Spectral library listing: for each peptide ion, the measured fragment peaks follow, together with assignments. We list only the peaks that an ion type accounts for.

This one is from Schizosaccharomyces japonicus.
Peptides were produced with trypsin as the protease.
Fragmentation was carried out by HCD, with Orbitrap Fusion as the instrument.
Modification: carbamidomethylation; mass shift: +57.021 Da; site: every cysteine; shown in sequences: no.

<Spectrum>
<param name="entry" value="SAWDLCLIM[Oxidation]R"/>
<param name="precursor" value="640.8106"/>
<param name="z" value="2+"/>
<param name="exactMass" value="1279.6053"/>
<peak_mz>131.081 159.077 159.091 302.113 322.155 435.237 460.180 548.321 553.272 561.776 573.267 644.355 708.354 757.438 821.437 872.462 918.451 936.462 1122.529</peak_mz>
<I>89 160 434 271 131 125 125 272 173 131 110 415 742 338 521 601 103 999 195</I>
<assignment>"a2" "b2" "Imm-W" "WD internal" "y2" "y3" "b4" "y4" "y8-NH3²⁺" "y8²⁺" "b5" "y5-CH4SO" "y5" "y6-CH4SO" "y6" "y7-CH4SO" "y7-H2O" "y7" "y8"</assignment>
</Spectrum>
Probability correct: 99%

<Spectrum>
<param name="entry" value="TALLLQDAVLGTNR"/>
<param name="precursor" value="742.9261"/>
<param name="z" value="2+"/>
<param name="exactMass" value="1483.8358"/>
<peak_mz>173.091 199.180 227.172 268.165 286.175 289.163 371.264 381.249 390.206 399.259 447.229 494.332 512.341 543.797 560.313 600.340 622.390 640.408 659.380 730.421 808.458 845.447 955.493 956.477 973.505 1069.556 1086.588 1199.675</peak_mz>
<I>105 45 56 33 497 34 73 73 32 239 313 77 78 41 354 30 39 31 213 300 39 632 47 118 999 37 876 303</I>
<assignment>"b2" "LL-CO internal" "LL internal" "b3-H2O" "b3" "y2" "a4" "b4-H2O" "y3" "b4" "y4" "b5-H2O" "b5" "y10²⁺" "y5" "y11²⁺" "b6-H2O" "b6" "y6" "y7" "b8-H2O" "y8" "y9-H2O" "y9-NH3" "y9" "y10-NH3" "y10" "y11"</assignment>
</Spectrum>
Probability correct: 99%

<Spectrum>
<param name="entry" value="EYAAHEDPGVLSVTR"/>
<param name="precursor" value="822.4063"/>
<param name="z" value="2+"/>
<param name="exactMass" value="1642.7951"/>
<peak_mz>346.138 462.269 544.255 572.245 575.348 605.315 640.836 676.350 676.853 701.284 798.302 813.400 816.320 828.494 943.521 1072.563 1209.639</peak_mz>
<I>72 85 81 116 68 472 191 104 129 163 176 920 371 999 286 324 154</I>
<assignment>"b3-H2O" "y4" "a5" "b5" "y5" "y11²⁺" "y12²⁺" "y13²⁺" "y13²⁺ iso1" "b6" "b7-H2O" "prec-H2O²⁺" "b7" "y8" "y9" "y10" "y11"</assignment>
</Spectrum>
Probability correct: 99%

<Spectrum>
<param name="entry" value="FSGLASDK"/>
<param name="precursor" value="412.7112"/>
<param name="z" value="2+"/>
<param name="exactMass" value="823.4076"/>
<peak_mz>120.080 129.102 130.086 147.112 207.112 235.107 258.144 262.139 349.171 420.209 533.294 590.315 659.335 677.346</peak_mz>
<I>831 100 46 80 309 98 87 99 277 313 120 804 93 999</I>
<assignment>"Imm-F" "y1-H2O" "y1-NH3" "y1" "a2" "b2" "y5-H2O²⁺" "y2" "y3" "y4" "y5" "y6" "y7-H2O" "y7"</assignment>
</Spectrum>
Probability correct: 99%